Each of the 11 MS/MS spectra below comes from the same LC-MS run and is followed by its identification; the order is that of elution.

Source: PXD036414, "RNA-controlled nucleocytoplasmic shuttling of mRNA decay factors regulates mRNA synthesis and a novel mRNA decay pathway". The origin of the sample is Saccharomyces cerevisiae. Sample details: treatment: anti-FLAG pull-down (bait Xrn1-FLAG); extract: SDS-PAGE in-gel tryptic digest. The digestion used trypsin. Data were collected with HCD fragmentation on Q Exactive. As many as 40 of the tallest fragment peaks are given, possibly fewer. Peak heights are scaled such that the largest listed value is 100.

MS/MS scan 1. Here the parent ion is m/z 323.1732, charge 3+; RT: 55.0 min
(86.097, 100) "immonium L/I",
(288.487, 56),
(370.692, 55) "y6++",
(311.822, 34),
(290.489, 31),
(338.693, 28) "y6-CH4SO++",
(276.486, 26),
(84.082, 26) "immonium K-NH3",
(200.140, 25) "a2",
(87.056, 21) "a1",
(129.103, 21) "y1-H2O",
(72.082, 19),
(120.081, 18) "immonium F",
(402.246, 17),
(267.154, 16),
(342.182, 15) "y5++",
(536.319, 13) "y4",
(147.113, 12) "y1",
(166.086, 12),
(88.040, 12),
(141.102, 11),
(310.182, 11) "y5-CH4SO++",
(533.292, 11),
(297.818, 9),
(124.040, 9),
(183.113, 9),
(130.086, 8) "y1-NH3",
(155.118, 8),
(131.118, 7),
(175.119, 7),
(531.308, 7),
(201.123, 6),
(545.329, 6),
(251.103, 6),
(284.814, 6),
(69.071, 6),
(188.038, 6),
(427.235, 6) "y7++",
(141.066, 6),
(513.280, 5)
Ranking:
  NLGM[Oxidation]FNKK | firm
Molecular formula: C42H70N12O12S; Monoisotopic mass: 966.4957 Da; Bond coverage: 5 of 7

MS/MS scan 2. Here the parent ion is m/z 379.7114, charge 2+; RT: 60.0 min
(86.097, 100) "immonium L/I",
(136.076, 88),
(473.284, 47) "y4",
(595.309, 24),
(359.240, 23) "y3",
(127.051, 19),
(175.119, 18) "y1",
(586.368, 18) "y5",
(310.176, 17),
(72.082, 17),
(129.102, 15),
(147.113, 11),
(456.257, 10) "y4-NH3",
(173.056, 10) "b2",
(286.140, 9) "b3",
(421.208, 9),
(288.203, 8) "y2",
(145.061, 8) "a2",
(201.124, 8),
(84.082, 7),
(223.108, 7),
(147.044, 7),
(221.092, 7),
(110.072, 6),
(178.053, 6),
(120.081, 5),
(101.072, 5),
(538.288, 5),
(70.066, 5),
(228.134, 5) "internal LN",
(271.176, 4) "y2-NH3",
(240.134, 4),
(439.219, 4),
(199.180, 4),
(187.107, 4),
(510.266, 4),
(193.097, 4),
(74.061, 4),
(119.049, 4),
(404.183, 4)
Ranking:
  GDLNAIR | firm
Molecular formula: C31H55N11O11; Monoisotopic mass: 757.4083 Da; Bond coverage: 5 of 6

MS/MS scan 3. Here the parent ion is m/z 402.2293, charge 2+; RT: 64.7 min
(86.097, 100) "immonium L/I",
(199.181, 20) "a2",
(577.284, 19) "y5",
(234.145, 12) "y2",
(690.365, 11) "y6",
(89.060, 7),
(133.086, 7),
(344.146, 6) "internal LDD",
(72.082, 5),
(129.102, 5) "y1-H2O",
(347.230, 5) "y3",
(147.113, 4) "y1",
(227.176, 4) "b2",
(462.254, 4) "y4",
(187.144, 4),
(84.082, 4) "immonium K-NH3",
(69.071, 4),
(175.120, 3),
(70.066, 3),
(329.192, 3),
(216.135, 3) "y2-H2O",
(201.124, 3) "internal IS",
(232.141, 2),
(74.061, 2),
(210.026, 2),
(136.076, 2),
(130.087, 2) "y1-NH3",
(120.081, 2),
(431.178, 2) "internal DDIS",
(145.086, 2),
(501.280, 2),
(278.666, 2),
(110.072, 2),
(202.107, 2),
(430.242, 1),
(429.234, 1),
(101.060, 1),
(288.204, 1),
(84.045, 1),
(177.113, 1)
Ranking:
  ILDDISK | firm
Molecular formula: C35H62N8O13; Monoisotopic mass: 802.4436 Da; Bond coverage: 6 of 6

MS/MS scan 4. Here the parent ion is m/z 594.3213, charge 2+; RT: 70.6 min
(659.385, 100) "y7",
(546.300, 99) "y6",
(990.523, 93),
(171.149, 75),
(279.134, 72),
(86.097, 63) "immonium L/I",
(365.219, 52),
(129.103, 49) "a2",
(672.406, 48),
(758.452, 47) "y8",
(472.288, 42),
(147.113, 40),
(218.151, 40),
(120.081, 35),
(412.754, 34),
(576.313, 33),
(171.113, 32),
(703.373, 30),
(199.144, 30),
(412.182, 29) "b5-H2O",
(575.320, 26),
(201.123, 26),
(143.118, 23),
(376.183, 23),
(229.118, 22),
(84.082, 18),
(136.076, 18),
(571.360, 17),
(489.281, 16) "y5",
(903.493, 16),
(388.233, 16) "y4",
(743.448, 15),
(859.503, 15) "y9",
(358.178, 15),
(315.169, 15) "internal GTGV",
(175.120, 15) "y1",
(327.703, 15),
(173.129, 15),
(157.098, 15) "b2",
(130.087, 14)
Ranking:
  VGDGTVLGTGVGR | firm
Molecular formula: C49H86N16O18; Monoisotopic mass: 1186.6306 Da; Bond coverage: 8 of 12

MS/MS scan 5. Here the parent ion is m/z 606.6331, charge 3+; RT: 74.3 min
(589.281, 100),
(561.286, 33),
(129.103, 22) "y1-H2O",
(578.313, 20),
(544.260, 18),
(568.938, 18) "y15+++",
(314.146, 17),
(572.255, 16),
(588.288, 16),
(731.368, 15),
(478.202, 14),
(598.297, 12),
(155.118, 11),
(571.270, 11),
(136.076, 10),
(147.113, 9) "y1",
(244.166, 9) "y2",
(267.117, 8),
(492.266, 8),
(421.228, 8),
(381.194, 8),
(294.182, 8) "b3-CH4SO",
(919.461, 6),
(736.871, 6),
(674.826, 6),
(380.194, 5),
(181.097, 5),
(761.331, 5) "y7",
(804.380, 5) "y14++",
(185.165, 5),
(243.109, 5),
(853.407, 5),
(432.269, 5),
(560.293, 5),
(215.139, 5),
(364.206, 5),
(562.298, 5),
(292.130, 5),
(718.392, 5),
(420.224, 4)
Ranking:
  LPM[Oxidation]SLLEEKDADESPK | good
Molecular formula: C77H128N18O30S; Monoisotopic mass: 1816.8764 Da; Bond coverage: 5 of 15

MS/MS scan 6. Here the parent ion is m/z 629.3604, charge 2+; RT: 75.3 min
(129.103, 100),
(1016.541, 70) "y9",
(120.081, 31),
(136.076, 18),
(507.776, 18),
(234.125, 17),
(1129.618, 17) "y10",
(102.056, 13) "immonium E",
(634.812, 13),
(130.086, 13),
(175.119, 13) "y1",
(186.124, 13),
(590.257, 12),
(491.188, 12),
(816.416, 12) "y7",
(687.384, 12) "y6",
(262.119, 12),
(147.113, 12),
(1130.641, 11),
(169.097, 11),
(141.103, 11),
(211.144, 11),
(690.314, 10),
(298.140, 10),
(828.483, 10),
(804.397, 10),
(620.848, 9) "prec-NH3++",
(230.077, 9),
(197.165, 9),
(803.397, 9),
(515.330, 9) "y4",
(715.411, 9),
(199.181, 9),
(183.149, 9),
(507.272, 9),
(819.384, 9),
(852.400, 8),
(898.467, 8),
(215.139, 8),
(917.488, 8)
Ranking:
  KISLEGDQLVR | firm
Molecular formula: C54H96N16O18; Monoisotopic mass: 1256.7089 Da; Bond coverage: 6 of 10

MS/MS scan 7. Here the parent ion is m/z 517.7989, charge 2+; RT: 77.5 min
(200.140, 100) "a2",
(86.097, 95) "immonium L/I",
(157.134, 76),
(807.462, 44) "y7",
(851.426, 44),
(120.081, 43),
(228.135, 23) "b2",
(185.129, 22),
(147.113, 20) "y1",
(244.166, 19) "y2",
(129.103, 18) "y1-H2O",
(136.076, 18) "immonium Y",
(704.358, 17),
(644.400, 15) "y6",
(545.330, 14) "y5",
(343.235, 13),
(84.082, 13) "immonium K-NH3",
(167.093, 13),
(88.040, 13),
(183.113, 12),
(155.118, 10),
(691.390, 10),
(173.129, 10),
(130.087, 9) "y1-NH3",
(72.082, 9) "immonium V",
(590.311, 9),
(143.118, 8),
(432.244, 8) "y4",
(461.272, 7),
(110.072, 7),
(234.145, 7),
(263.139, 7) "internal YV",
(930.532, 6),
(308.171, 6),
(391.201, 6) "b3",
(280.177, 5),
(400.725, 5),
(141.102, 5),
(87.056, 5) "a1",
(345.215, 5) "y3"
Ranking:
  NIYVISTPK | firm
Molecular formula: C48H79N11O14; Monoisotopic mass: 1033.5808 Da; Bond coverage: 7 of 8

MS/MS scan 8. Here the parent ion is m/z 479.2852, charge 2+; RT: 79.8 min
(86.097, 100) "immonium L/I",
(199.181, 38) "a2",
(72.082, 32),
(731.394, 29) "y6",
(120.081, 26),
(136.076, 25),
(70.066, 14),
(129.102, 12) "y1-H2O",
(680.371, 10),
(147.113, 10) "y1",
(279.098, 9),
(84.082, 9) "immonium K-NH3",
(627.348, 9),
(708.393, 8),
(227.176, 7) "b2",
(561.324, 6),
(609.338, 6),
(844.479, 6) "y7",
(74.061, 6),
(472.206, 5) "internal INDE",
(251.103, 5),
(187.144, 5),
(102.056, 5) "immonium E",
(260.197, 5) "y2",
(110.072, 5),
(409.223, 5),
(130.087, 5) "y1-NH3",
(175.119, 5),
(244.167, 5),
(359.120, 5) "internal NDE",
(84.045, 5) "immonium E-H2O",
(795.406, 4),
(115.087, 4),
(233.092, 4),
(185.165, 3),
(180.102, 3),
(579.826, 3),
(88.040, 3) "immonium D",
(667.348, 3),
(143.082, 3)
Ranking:
  LINDELLK | firm
Molecular formula: C43H76N10O14; Monoisotopic mass: 956.5542 Da; Bond coverage: 4 of 7

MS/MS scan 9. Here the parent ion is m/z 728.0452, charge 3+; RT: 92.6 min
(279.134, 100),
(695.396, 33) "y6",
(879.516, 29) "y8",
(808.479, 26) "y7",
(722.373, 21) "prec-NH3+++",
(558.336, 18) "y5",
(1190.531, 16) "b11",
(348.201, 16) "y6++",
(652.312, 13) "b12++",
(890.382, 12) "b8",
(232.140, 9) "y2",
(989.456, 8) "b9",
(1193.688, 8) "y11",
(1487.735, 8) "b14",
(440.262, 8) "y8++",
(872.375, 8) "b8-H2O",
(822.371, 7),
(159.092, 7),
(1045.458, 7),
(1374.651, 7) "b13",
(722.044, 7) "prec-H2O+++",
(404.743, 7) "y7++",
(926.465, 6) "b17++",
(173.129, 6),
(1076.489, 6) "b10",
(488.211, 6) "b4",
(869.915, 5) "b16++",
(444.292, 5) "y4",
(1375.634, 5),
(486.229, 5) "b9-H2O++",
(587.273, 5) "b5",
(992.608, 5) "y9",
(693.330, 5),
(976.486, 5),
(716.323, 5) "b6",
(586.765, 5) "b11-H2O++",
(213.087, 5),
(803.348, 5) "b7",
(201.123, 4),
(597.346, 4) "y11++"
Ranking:
  SREDVESSVSNLALHNLVGR | firm
Molecular formula: C90H152N30O33; Monoisotopic mass: 2181.1138 Da; Bond coverage: 15 of 19

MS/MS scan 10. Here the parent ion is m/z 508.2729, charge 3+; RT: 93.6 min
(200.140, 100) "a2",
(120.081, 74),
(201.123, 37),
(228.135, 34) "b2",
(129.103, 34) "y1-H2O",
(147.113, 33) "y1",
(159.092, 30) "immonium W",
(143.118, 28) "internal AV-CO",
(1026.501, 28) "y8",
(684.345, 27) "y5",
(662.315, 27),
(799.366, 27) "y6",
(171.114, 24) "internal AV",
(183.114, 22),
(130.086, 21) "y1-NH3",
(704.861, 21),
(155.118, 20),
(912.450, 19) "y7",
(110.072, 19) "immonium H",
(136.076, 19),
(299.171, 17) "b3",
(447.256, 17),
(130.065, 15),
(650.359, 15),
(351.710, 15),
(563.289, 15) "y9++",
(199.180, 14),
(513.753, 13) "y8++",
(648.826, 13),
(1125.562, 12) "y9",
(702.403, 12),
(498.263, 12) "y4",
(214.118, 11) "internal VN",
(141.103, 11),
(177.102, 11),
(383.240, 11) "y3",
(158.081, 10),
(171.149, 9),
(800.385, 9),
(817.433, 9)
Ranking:
  NLAVVNLDWDHVK | firm
Molecular formula: C69H107N19O20; Monoisotopic mass: 1521.7940 Da; Bond coverage: 10 of 12

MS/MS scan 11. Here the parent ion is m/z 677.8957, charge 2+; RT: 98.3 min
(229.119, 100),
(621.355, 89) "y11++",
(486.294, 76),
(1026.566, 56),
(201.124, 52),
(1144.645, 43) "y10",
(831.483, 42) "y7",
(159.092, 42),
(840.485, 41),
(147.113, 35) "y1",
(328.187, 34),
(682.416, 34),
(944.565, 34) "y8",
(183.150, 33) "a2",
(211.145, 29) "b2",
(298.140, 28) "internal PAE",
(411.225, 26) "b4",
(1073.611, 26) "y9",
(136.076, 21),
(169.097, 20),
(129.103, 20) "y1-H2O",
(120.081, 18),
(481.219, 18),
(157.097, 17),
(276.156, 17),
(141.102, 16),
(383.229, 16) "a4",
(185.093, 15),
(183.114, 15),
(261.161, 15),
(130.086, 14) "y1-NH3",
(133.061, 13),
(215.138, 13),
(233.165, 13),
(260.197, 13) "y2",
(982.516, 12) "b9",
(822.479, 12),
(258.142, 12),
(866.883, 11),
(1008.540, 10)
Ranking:
  LPAEITEVELLK | firm
Molecular formula: C62H107N13O20; Monoisotopic mass: 1353.7755 Da; Bond coverage: 8 of 11